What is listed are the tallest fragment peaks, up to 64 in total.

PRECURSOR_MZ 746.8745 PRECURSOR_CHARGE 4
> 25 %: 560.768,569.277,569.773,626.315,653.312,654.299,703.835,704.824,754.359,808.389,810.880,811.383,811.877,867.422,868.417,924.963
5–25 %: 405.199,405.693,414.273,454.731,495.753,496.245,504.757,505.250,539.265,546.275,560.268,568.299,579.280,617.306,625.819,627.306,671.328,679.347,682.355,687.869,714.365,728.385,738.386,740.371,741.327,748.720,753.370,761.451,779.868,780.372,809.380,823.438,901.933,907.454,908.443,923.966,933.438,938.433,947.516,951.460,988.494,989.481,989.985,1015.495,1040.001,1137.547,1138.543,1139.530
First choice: SIHNGGIEVTEIIDVTPM[Oxidation]PHNGC[Carbamidomethyl]RPPK 90%
Mods: oxidation on M18 and carbamidomethylation on C23; Error: +1.5 ppm; Neutral mass: 2983.469 Da
Peak identities:
495.75 b10-H2O²⁺
496.25 b10-NH3²⁺
504.76 b10²⁺
560.27 b11-H2O²⁺
560.77 b11-NH3²⁺
569.28 b11²⁺
617.31 b12-NH3²⁺
625.82 b12²⁺
679.35 b7
682.36 b13²⁺
714.37 y6
808.39 b8
811.38 y14²⁺
907.45 b9
1137.55 b11

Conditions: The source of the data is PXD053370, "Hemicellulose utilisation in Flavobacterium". Biological source: Flavobacterium sp. F52. Conditions of this sample: material: whole cells; medium: minimal A medium with glucose. Proteins were cut into peptides with trypsin. Data were collected on Orbitrap Fusion.